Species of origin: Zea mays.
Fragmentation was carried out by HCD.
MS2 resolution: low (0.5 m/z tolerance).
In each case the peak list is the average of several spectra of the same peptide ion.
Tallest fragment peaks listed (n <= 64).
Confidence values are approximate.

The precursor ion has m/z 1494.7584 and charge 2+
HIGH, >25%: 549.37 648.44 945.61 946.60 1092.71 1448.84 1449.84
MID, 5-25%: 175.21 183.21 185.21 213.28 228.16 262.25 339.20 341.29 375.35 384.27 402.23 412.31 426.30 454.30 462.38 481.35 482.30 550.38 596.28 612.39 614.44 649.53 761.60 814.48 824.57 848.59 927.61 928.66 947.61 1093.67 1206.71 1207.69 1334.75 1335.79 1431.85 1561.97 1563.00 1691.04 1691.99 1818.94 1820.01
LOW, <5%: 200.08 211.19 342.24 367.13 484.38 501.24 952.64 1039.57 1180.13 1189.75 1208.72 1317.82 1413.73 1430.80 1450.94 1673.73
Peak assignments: 945.61 = y9 | 946.60 = y9 13C | 549.37 = y5 | 648.44 = y6 | 1448.84 = y13 | 1449.84 = y13 13C | 1092.71 = y10 | 1206.71 = y11 | 341.29 = b3 | 1093.67 = y10 13C | 1334.75 = y12 | 1561.97 = y14 | 1207.69 = y11 13C | 462.38 = y4 | 384.27 = a4 | 550.38 = y5 13C | 927.61 = y9-H2O | 1335.79 = y12 13C | 262.25 = y2 | 761.60 = y7 | 412.31 = b4 | 1691.99 = y15 13C | 614.44 = b6 | 1563.00 = y14 13C | 649.53 = y6 13C | 1691.04 = y15 | 824.57 = b8 | 175.21 = y1 | 1431.85 = y13-NH3 | 185.21 = a2 | 596.28 = b6-H2O | 1820.01 = y16 13C | 848.59 = y8 | 481.35 = b5-H2O | 1818.94 = y16 | 375.35 = y3 | 213.28 = b2 | 952.64 = b9 | 1189.75 = y11-NH3 | 1430.80 = y13-H2O | 1039.57 = b10 | 1317.82 = y12-NH3
Putative peptide: IVQASDPLQSMQEINQNFPSIVSSLSR
Match confidence: near certain, 99%
Monoisotopic mass: 2987.5022 Da
Explained intensity: 82%